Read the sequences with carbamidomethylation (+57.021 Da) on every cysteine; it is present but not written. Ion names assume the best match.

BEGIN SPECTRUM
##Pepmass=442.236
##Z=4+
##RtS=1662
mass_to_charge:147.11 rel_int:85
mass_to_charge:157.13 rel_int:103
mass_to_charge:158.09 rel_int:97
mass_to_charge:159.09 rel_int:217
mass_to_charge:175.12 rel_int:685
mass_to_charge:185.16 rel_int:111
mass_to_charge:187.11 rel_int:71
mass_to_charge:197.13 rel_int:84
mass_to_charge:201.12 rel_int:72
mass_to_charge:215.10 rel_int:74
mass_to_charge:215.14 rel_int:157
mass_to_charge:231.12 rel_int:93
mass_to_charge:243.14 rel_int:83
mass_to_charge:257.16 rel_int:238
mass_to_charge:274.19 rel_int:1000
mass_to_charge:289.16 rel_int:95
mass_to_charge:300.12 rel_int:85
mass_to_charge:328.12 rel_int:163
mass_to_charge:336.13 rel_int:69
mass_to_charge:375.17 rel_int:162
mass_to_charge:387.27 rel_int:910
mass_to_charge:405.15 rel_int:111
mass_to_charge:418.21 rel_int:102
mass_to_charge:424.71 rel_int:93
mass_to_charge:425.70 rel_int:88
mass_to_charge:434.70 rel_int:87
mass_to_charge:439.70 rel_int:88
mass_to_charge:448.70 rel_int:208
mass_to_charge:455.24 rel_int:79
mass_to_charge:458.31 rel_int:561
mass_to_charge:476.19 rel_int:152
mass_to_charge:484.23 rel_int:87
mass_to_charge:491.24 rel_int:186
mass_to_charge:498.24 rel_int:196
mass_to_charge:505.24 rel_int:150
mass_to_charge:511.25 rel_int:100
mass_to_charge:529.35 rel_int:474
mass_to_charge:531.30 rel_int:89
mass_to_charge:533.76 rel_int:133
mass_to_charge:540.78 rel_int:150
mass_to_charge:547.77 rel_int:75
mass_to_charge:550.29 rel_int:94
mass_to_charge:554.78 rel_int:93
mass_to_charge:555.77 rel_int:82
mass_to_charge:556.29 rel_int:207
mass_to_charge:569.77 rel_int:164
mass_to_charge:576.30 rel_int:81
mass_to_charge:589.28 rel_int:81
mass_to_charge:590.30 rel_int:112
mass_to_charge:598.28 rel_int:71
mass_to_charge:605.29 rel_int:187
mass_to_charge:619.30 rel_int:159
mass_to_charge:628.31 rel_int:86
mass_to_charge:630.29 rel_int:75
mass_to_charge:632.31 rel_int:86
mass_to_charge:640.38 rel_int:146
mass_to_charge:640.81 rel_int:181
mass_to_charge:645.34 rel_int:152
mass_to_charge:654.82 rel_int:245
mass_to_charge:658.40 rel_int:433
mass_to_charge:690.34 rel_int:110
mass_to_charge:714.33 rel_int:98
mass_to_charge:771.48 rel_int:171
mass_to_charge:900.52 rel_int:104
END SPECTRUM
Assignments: 175.12 (y1) | 274.19 (y2) | 387.27 (y3) | 458.31 (y4) | 529.35 (y5) | 658.40 (y6) | 771.48 (y7) | 900.52 (y8) | 556.29 (y14+++) | 215.10 (b2) | 498.24 (b8++) | 554.78 (b9++) | 619.30 (b10++) | 654.82 (b11++) | 690.34 (b12++) | 158.09 (y1-NH3) | 257.16 (y2-NH3) | 640.38 (y6-H2O) | 424.71 (b7-H2O++) | 187.11 (a2) | 215.14 (int(EI-CO)) | 243.14 (int(EI))
Leading candidate: VDDDRKHEIEAAIVR
Estimated confidence: high
Could also be: none
Theoretical neutral mass: 1764.9119 Da
Bond coverage: 10 of 14
Precursor neutral mass: 1764.915 Da
Residues the ladder does not order: D3-H7

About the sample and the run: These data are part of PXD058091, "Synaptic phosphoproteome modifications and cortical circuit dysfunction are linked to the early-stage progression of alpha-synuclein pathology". Taxonomy: Mus musculus. The sample: strain: C57; material: sensorimotor cortex homogenate; treatment: alpha-synuclein preformed fibrils; time: 3 months post-injection; extract: phosphopeptide enrichment (PolyMAC). The enzyme used for digestion was trypsin. Acquired on Orbitrap Fusion Lumos with HCD.